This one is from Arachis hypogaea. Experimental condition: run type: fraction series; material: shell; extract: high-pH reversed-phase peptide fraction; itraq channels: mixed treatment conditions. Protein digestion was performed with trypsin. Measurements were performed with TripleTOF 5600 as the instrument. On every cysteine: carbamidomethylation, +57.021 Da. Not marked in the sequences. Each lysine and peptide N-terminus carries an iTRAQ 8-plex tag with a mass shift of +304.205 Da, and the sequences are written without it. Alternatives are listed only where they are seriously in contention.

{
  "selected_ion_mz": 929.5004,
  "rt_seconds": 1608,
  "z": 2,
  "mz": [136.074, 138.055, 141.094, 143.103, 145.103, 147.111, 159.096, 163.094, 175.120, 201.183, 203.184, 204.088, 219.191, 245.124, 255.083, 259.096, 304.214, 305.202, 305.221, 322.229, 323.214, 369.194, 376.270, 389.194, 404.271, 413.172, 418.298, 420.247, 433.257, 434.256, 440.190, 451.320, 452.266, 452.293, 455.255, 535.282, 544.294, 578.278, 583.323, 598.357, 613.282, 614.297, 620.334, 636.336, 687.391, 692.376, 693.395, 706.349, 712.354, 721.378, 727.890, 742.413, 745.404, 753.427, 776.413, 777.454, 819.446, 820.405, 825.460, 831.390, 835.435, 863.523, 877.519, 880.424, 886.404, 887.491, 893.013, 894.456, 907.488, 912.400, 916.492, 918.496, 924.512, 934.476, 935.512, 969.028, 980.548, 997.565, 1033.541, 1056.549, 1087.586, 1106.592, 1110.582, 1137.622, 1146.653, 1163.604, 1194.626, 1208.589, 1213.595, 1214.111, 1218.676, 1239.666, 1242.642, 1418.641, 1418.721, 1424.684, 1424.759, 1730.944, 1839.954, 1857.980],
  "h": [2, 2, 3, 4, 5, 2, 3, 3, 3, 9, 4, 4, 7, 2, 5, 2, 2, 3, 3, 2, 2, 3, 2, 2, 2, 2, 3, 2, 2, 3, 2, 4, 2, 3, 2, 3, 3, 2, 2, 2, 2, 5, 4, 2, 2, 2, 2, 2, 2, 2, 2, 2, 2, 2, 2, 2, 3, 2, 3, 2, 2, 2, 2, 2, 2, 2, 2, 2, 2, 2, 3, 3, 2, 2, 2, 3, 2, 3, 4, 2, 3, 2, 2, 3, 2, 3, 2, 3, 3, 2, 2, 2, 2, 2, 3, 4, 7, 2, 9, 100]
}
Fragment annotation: y1 +R = 175.120 | y5 = 613.282 | y6 +V = 712.354 | y7 +L = 825.460 | y8 +V = 924.512 | y10 +VN = 1137.622 | y13 +GET = 1424.759 | b1 +E = 434.256 | b4 +GET = 721.378 | b6 +VN = 934.476 | b7 +V = 1033.541 | b8 +L = 1146.653 | y2-NH3 = 245.124 | y8-NH3 = 907.488 | precursor = 1857.980 | imm. Y = 136.074
Best match: EGETVNVLVSYTSR
Match confidence: 90%
Could also be: n/a
Mods: only the fixed ones | Molecular formula: C73[13C]7H132N21[15N]O28 | Calculated monoisotopic mass: 1856.9787 Da | Precursor error: +4.1 ppm | Bond coverage: 7 of 13 | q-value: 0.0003 | Order not shown by the fragments: G2-T4, V5-N6, S10-S13